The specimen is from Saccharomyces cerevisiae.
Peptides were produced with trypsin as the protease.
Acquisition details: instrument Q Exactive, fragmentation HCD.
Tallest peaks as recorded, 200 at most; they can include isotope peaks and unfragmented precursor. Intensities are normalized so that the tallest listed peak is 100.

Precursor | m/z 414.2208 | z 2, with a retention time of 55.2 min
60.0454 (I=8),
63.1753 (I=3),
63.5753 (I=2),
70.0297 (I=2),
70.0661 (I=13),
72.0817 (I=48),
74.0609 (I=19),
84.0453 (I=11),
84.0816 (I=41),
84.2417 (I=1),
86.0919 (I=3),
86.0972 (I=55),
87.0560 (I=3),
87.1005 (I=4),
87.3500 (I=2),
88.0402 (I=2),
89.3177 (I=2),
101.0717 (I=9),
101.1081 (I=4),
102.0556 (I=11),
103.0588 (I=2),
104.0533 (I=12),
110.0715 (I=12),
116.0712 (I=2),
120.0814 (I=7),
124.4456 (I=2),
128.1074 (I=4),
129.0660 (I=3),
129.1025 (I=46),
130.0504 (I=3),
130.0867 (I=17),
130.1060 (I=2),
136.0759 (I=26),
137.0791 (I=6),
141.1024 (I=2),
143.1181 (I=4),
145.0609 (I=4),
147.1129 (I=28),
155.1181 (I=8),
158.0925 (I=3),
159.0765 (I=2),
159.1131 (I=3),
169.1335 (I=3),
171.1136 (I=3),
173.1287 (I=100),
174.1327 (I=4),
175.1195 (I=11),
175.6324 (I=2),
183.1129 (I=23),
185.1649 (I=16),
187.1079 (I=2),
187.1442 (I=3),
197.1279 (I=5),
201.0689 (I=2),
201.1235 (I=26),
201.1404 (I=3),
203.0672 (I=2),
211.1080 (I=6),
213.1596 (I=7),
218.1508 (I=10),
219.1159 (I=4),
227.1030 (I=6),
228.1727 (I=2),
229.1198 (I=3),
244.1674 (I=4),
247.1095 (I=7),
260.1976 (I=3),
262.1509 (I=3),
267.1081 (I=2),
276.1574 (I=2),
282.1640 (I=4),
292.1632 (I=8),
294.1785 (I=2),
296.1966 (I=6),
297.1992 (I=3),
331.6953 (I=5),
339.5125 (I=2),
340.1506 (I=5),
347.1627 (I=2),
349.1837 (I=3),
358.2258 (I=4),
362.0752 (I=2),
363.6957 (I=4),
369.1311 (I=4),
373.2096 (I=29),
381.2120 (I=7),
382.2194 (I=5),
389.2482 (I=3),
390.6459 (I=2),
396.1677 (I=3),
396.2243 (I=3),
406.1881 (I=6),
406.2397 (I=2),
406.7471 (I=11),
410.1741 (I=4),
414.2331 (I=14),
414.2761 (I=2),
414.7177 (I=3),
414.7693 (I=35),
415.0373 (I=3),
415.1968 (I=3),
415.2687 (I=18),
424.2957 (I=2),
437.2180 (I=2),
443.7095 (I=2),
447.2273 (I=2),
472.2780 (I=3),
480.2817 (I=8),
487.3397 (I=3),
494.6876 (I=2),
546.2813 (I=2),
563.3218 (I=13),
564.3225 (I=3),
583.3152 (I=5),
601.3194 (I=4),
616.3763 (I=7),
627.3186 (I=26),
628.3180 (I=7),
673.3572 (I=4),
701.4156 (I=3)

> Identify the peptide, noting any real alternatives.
{"TVM[Oxidation]VYAK": "99%"}

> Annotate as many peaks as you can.
y(1)+ = 147.1129; y(2)+ = 218.1508; y(3)+ = 381.2120; y(4)+ = 480.2817; y(5)+ = 627.3186; y(6)++ = 363.6957; b(2)+ = 201.1235; b(4)+ = 447.2273; y(1)-H2O+ = 129.1025; y(1)-NH3+ = 130.0867; y(5)-CH4SO+ = 563.3218; y(6)-CH4SO++ = 331.6953; b(2)-H2O+ = 183.1129; a(1)+ = 74.0609; a(2)+ = 173.1287; prec-CH4SO++ = 382.2194; int(VM[Oxidation]-CO) = 219.1159; int(VM[Oxidation]) = 247.1095; int(M[Oxidation]VY) = 410.1741; immonium V = 72.0817; immonium K-NH3 = 84.0816; immonium K = 101.1081; immonium M = 104.0533; immonium Y = 136.0759; y(1)-H2O+ isotope = 130.1060; immonium Y isotope = 137.0791; a(2)+ isotope = 174.1327; y(5)-CH4SO+ isotope = 564.3225; y(5)+ isotope = 628.3180